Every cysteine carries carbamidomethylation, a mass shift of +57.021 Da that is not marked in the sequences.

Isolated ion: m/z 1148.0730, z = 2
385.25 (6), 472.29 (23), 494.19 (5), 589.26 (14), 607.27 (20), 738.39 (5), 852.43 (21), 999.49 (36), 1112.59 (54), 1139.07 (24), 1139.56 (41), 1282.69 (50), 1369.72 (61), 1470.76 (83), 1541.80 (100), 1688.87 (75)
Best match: ESYNLFATSGILFNHESPLR, 50%; ESYNIFATSGILFNHESPLR, 50%
The sequence fits with Ile and with Leu.
Measured neutral mass: 2294.131 Da
Ions assigned, taking the likeliest candidate: 1541.80 (y14); 1470.76 (y13); 1688.87 (y15); 1369.72 (y12); 1112.59 (y9); 1282.69 (y11); 1139.56 (prec-NH3²⁺); 999.49 (y8); 1139.07 (prec-H2O²⁺); 472.29 (y4); 852.43 (y7); 607.27 (b5); 589.26 (b5-H2O); 385.25 (y3); 738.39 (y6); 494.19 (b4)

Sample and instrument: In terms of species, the sample is from Pseudomonas putida KT2440. Sample details: strain: PaW85 (KT2440 isogenic); material: whole cells; genotype: wild type; medium: M9 glucose + casamino acids; time: mid-log phase. The proteins were cleaved with trypsin. Tandem mass spectra were obtained on LTQ Orbitrap XL.